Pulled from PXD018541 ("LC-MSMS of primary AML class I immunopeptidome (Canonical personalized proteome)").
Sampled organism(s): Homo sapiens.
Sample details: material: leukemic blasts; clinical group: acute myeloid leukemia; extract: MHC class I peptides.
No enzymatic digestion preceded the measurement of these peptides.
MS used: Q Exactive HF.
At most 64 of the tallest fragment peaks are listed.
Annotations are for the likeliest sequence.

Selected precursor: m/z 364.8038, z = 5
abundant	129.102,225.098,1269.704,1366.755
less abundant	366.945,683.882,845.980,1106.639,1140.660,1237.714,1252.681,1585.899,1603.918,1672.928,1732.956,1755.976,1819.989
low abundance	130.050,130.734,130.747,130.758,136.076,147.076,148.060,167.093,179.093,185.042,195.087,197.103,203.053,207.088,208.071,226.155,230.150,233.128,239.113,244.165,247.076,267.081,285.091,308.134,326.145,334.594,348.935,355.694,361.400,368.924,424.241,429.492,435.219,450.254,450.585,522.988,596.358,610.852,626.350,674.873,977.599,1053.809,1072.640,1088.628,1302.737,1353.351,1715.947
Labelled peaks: 148.060: y1, 1106.639: y9, 1269.704: y10, 1366.755: y11, 683.882: y11++, 1732.956: y14, 225.098: b2, 326.145: b3, 1672.928: b14, 130.050: y1-H2O, 1088.628: y9-H2O, 1252.681: y10-NH3, 626.350: y10-H2O++, 674.873: y11-H2O++, 207.088: b2-H2O, 308.134: b3-H2O, 197.103: a2, 361.400: precursor-NH3^5, 1819.989: precursor, 226.155: internal KP, 230.150: internal TK, 239.113: internal HT, 136.076: imm. Y
Suggested sequence: SHTKPYVRSKGRKFE
Chance of being right: 99%
Other candidates: none
Modifications: none
Formula: C81H130N26O22
Mass error: -1.5 ppm
Bond coverage: 7 of 14
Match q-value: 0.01
Order not shown by the fragments: V7-F14